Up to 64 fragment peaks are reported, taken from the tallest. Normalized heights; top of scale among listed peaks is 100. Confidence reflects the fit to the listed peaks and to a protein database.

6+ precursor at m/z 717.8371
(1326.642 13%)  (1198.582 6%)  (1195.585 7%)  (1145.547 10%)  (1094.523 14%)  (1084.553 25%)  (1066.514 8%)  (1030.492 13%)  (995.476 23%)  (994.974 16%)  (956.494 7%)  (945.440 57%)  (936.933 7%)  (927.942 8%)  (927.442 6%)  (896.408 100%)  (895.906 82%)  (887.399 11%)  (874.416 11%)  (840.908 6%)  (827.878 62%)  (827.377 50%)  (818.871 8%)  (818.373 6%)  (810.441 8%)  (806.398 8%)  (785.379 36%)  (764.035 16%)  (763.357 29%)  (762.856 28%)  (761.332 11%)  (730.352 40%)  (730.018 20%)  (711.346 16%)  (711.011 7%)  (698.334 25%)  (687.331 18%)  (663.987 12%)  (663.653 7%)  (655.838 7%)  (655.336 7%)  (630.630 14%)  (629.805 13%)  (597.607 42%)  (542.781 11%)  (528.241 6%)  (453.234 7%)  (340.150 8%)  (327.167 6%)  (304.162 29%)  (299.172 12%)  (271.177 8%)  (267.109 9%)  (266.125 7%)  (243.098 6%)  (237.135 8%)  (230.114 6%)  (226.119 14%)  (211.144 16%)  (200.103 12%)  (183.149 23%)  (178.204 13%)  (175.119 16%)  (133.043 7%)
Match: [Acetyl]-AEPLLTEHQHQPQTSNC[Carbamidomethyl]TGAAVVHEEHTSERPPSAEER, confident
Chemical formula: C178H277N57O66S
Calculated mass: 4300.9792 Da
Mass error: -0.1 ppm
Bonds covered: 19 of 37
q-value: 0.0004
Protein: Protein HEXIM1 (Hexim1, Q8R409)
Protein positions: 2-39
Species: Mus musculus
Measured neutral mass: 4300.979 Da
Order not fixed by the main ion series: A1-E2, L5-H10, P12-N16, C17-T18, T28-R31, P32-E36
Fragment matches: 175.119 y1 +R | 304.162 y2 +E | 785.379 y7 | 629.805 y11++ | 698.334 y12++ +H | 762.856 y13++ +E | 827.377 y14++ +E | 895.906 y15++ +H | 597.607 y15+++ | 945.440 y16++ +V | 630.630 y16+++ | 994.974 y17++ +V | 663.653 y17+++ | 1030.492 y18++ +A | 687.331 y18+++ | 711.011 y19+++ +A | 1094.523 y20++ +G | 730.018 y20+++ | 243.098 b2 +[Acetyl]-AE | 340.150 b3 +P | 453.234 b4 +L | 1198.582 b10 | 1326.642 b11 +Q | 927.442 b16++ | 818.373 y14-H2O++ | 818.871 y14-NH3++ | 887.399 y15-NH3++ | 936.933 y16-NH3++ | 183.149 PL-CO internal | 200.103 GAA internal | 211.144 PL internal | 226.119 QP internal | 230.114 QT internal | 237.135 VH internal | 266.125 HQ internal | 267.109 EH internal | 299.172 GAAV internal | 327.167 PQT internal | 528.241 PQTSN internal | 133.043 immonium C(cam) | 663.987 y17+++ iso1 | 711.346 y19+++ iso1 | 730.352 y20+++ iso1 | 763.357 y13++ iso1 | 827.878 y14++ iso1 | 896.408 y15++ iso1 | 927.942 b16++ iso1 | 995.476 y17++ iso1

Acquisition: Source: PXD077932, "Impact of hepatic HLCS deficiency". Species sampled: Mus musculus. Sample details: run type: fraction series; material: liver; genotype: Hlcs floxed; time: 24 h fasted; tmt mix: eGFP-injected control and iCre-injected Hlcs liver knockout; fraction: 19. The digesting enzyme was trypsin. Which instrument and fragmentation? Orbitrap Fusion Lumos and HCD.